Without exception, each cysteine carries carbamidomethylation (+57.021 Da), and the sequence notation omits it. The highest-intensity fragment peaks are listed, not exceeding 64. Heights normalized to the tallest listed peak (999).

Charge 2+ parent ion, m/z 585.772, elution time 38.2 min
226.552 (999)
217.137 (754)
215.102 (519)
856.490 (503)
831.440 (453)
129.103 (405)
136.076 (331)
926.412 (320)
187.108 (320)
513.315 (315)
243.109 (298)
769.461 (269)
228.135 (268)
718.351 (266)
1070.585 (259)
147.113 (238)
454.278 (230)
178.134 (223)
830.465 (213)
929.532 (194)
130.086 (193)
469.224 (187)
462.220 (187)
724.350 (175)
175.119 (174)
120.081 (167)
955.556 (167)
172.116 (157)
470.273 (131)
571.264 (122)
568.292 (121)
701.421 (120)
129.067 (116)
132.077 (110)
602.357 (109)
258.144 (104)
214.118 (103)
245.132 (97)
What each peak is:
217.137 → a2
129.103 → y1-18
136.076 → immonium Y
926.412 → y8
147.113 → y1
130.086 → y1-17
462.220 → y4
724.350 → y6
258.144 → y2-18
245.132 → b2
Interpretation: MLSDYVGEEK, fairly high
PTMs: none
Stretches of unproven order: M1-L2, S3-D4, Y5-V6, G7-E9
Likely co-fragmented peptide: GGQVEVNVLEK (2+, m/z 586.32): b3 243.109, y6 701.421, y7 830.465, y8 929.532

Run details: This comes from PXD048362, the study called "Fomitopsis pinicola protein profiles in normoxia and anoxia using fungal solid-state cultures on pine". Origin (species): Fomitopsis pinicola. Digest: trypsin. Acquired on Orbitrap Exploris 480.